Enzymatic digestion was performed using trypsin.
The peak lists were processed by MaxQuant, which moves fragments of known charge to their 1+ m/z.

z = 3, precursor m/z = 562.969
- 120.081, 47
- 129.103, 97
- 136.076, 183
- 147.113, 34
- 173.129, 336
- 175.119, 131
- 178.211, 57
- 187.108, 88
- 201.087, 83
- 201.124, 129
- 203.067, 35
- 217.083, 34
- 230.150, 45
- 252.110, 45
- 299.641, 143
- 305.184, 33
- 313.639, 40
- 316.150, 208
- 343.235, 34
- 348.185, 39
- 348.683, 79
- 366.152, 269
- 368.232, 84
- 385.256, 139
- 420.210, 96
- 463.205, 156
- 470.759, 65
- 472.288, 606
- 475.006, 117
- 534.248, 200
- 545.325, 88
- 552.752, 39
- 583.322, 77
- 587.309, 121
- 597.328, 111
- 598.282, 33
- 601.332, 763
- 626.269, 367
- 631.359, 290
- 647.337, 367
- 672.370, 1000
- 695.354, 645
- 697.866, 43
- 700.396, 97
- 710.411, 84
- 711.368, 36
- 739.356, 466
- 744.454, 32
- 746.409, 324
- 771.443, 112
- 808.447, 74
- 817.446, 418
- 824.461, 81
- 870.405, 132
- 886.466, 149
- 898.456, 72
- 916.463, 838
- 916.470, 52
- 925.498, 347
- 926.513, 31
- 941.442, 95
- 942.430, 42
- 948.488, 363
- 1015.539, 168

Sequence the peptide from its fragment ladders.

With a charge of 3+, the precursor at m/z 562.969 amounts to 1685.885 Da as a neutral molecule.

y-ion series, C-terminus onward, starting at 19.018 (water plus a proton):
y1 175.119: +156.101 = R
y3 385.256: +210.137 = possibly L/I + P
y4 472.288: +87.032 = S
y5 601.332: +129.044 = E
y6 672.370: +71.038 = A
y7 771.443: +99.073 = V
y8 886.466: +115.023 = D
MH+ minus the last y ion: 800.43 = an unresolved gap

The b series is read from the N-terminus and starts from a proton (1.007):
b2 230.150: +229.143 = possibly K + T
b3 343.235: +113.085 = L/I
b5 587.309: +244.074 = possibly D + E, or M(+15.99) + P
b6 700.396: +113.087 = L/I
b8 916.463: +216.067 = possibly D + T, or E + S
b9 1015.539: +99.076 = V

b 700.396 plus y 886.466 differs from the neutral mass plus two protons by 101.04 = T

From these steps alone: (229.143 Da)L(244.074 Da)LTDVAES(210.137 Da)R. L is written for L/I.

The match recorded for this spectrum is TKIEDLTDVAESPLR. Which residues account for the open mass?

- TK: calculated 229.143, observed 229.143
- ED: calculated 244.070, observed 244.074
- PL: calculated 210.137, observed 210.137
Total: 1685.884 Da calculated, 1685.885 Da from the precursor.

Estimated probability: 0.99
Peak identities:
175.119	y1
385.256	y3
472.288	y4
601.332	y5
672.370	y6
771.443	y7
886.466	y8
230.150	b2
343.235	b3
587.309	b5
700.396	b6
916.463	b8
1015.539	b9
368.232	y3-17
583.322	y5-18
898.456	b8-18
316.150	int TDV